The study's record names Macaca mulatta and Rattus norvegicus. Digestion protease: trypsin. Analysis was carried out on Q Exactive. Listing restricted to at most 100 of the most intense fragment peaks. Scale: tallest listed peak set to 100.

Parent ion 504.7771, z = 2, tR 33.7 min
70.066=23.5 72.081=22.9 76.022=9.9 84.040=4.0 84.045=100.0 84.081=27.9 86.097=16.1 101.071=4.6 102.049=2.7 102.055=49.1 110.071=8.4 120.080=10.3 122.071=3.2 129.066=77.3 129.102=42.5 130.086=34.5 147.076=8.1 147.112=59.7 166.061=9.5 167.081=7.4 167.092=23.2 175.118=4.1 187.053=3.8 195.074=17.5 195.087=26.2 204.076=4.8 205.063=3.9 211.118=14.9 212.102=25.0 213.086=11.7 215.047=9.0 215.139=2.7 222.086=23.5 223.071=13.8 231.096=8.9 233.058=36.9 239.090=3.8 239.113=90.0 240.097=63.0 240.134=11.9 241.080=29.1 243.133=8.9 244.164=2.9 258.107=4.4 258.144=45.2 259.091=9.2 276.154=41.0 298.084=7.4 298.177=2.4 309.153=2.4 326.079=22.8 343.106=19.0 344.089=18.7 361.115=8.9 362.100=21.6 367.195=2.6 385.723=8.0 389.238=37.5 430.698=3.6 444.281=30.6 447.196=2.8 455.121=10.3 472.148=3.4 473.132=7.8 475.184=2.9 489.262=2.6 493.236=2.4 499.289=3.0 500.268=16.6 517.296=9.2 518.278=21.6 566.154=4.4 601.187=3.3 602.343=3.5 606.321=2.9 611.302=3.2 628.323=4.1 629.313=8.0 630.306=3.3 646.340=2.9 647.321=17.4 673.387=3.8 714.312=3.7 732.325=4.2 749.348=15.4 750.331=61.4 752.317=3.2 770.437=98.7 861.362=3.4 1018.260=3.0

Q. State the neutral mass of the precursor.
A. Take the m/z, subtract 1.00728, multiply what remains by 2, and you get 1007.540 Da.

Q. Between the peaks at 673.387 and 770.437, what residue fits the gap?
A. They sit 97.050 apart, and that matches proline (P) (residue mass 97.053).

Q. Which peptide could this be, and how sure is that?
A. THPAASPSLK
Reliability: 0.99
Not ruled out: none

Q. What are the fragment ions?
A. 70.066 = imm. P | 84.081 = imm. K-17 | 86.097 = imm. L/I | 110.071 = imm. H | 129.102 = y1-18 | 130.086 = y1-17 | 147.112 = y1 | 211.118 = a2 | 239.113 = b2 | 240.134 = internal PAA | 298.177 = internal PSL | 385.723 = y8^2 | 444.281 = y4 | 602.343 = y6 | 673.387 = y7 | 749.348 = b8 | 770.437 = y8